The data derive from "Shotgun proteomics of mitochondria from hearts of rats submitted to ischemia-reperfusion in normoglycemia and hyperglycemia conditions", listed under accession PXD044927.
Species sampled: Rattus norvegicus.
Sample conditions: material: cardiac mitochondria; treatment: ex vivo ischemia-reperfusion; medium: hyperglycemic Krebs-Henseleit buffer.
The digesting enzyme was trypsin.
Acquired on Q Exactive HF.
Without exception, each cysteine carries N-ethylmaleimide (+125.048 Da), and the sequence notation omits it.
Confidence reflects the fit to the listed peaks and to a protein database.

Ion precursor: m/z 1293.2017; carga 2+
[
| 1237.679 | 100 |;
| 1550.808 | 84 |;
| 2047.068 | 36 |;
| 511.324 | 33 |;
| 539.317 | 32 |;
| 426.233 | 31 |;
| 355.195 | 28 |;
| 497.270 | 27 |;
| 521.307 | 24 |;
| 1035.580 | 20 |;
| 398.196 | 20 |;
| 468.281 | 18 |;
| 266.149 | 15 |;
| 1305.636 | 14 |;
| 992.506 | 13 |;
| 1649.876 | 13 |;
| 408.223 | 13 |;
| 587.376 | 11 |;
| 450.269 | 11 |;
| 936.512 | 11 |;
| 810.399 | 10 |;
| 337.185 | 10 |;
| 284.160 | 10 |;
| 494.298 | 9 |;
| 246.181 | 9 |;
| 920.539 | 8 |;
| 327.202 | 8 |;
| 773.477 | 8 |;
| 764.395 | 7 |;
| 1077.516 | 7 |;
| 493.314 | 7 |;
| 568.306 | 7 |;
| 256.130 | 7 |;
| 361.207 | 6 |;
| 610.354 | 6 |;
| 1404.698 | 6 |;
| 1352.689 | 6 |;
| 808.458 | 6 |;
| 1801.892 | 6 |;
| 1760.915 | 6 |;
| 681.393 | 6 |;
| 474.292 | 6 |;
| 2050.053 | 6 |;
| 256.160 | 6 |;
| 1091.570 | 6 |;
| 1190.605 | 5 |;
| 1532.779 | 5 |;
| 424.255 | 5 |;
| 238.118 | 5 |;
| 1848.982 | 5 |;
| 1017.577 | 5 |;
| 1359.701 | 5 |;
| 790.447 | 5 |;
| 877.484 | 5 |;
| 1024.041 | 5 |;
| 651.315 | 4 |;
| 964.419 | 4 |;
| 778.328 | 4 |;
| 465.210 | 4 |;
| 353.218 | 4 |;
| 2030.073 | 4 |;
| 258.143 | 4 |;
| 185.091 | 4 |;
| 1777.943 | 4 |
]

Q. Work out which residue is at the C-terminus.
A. It is lysine (K).

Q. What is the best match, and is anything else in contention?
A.
* APSVALPTAQVPTDPGYFSVLLDVK: near certain

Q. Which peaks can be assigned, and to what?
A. y2 = 246.181, y3 = 361.207, y4 = 474.292, y5 = 587.376, y7 = 773.477, y8 = 920.539, y11 = 1237.679, y14 = 1550.808, y15 = 1649.876, y16 = 1777.943, y17 = 1848.982, y19 = 2047.068, y19²⁺ = 1024.041, b3 = 256.130, b4 = 355.195, b5 = 426.233, b6 = 539.317, b9 = 808.458, b10 = 936.512, b11 = 1035.580, y16-NH3 = 1760.915, b3-H2O = 238.118, b4-H2O = 337.185, b5-H2O = 408.223, b6-H2O = 521.307, b9-H2O = 790.447, b11-H2O = 1017.577, a4 = 327.202, a6 = 511.324, int. PS = 185.091, int. SVA = 258.143, int. PSV-H2O = 266.149, int. PSV = 284.160, int. PGYF = 465.210, int. PSVAL = 468.281, int. PTAQV = 497.270, int. PGYFSV = 651.315

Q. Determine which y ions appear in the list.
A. y2, y3, y4, y5, y7, y8, y11, y14, y15, y16, y17 and y19.

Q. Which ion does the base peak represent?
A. Ion y11 is the peak at m/z 1237.679: the last 11 residues (PGYFSVLLDVK), charge 1+.

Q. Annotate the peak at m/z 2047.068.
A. m/z 2047.068 corresponds to y19, i.e. the last 19 residues (PTAQVPTDPGYFSVLLDVK), charge 1+.